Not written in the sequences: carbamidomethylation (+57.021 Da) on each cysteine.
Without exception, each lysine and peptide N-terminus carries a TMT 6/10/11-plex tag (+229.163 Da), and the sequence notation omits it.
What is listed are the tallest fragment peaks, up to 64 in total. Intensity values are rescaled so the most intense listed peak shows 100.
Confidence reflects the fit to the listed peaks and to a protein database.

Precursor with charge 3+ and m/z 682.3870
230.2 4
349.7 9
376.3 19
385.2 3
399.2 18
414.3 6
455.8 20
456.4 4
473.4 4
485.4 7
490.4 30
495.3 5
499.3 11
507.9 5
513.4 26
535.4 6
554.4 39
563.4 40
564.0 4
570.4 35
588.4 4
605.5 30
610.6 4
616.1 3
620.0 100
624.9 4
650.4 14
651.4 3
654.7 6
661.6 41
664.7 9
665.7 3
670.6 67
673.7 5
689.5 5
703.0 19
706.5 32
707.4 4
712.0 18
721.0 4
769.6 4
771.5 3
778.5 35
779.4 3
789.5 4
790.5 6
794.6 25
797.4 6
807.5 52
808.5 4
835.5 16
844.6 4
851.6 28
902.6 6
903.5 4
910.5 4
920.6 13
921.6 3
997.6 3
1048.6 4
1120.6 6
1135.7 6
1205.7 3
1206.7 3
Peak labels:
m/z 376.3: y1
m/z 490.4: y2
m/z 605.5: y3
m/z 706.5: y4
m/z 807.5: y5
m/z 920.6: y6
m/z 1048.6: y7
m/z 1135.7: y8
m/z 624.9: y9++
m/z 535.4: b3
m/z 349.7: b4++
m/z 797.4: b5
m/z 399.2: b5++
m/z 910.5: b6
m/z 455.8: b6++
m/z 997.6: b7
m/z 499.3: b7++
m/z 563.4: b8++
m/z 620.0: b9++
m/z 670.6: b10++
m/z 721.0: b11++
m/z 778.5: b12++
m/z 835.5: b13++
m/z 473.4: y2-NH3
m/z 588.4: y3-NH3
m/z 689.5: y4-NH3
m/z 789.5: y5-H2O
m/z 790.5: y5-NH3
m/z 902.6: y6-H2O
m/z 554.4: b8-H2O++
m/z 661.6: b10-H2O++
m/z 712.0: b11-H2O++
m/z 707.4: y4 M+1
m/z 808.5: y5 M+1
m/z 921.6: y6 M+1
Rank 1: APHYVLSQLTTDNK
Confidence in the match: 0.99
Also possible: none in contention
Mods: only the fixed ones
Molecular formula: C86[13C]8H151N21[15N]2O27
Theoretical neutral mass: 2044.1359 Da
Explained intensity: 73%
Backbone bonds with an ion: 11 of 13
From protein: Nuclear factor of activated T-cells 5 (NFAT5, O94916)
Location: 232-245
Organism: Homo sapiens
Precursor neutral mass: 2044.139 Da

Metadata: Species sampled: Homo sapiens. The sample: run type: fraction series; strain: Jurkat; material: cells; health: T-cell acute lymphoblastic leukemia cell line; time: 4 hours; tmt channels: vehicle (DMSO) x3, ALV1 1 µM, ALV2 1 µM; fraction: 10. The digesting enzyme was trypsin. Instrument used: Orbitrap Fusion Lumos. Fragmentation used: CID. Low-resolution MS/MS; allow 0.5 m/z on fragment masses.